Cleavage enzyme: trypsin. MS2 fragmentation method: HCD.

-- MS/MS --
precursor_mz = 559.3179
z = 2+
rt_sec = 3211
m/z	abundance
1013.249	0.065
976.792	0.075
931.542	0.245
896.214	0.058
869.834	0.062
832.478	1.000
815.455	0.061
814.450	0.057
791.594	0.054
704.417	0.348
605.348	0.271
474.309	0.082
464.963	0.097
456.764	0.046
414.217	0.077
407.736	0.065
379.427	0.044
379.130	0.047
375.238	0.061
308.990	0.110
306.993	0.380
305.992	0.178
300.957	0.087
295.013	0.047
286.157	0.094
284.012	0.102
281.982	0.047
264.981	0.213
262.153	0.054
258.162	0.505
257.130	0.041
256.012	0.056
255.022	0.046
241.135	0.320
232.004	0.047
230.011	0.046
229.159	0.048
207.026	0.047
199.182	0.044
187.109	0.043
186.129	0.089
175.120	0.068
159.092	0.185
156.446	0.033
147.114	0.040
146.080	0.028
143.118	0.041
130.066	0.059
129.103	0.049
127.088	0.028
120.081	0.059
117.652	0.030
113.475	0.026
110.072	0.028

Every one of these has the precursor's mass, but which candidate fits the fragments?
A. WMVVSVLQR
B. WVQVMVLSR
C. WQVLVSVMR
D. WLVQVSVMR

It is B, WVQVMVLSR. Matched b and y ions stand at 3 for A, 10 for B, 4 for C and 2 for D.

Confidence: 0.99
Fragment assignments:
832.478 y7
258.162 a2
704.417 y6
605.348 y5
931.542 y8
159.092 W immonium
286.157 b2
474.309 y4
414.217 b3
175.120 y1
407.736 y7-18^2
815.455 y7-17
375.238 y3
262.153 y2